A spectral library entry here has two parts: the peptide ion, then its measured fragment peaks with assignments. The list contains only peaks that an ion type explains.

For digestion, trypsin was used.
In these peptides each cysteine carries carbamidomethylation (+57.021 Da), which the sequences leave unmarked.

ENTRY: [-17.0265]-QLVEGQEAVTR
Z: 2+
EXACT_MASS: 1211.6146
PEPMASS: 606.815
         m/z  intensidade   atribuição
======================================
     101.071            5   Q immonium
     102.055            8   E immonium
     158.092            2      y1-NH3+
     169.061            5 internal-EG-H2O
     173.129            9 internal-VT-CO
     175.119           17          y1+
     186.087            8  internal-GQ
     187.071            3  internal-EG
     197.128            9          a2+
     201.123           12  internal-VT
     225.122            3          b2+
     229.119           23  internal-VE
     240.097            3 internal-QE-H2O
     258.108            5  internal-QE
     259.139            3      y2-NH3+
     276.166           42          y2+
     286.140            5 internal-VEG
     296.198           19          a3+
     297.118           15 internal-EGQ-H2O
     315.129            7 internal-EGQ
     324.191           27          b3+
     343.186            4     y6-H2O++
     375.235           27          y3+
     414.196            3 internal-VEGQ
     446.271           38          y4+
     453.237            3          b4+
     510.250            4          b5+
     557.306            4      y5-H2O+
     575.315           39          y5+
     703.375           13          y6+
     743.367            7      y7-NH3+
     760.394          100          y7+
     767.358            5          b7+
     871.427           18      y8-H2O+
     889.436           55          y8+
Assignment confidence: confident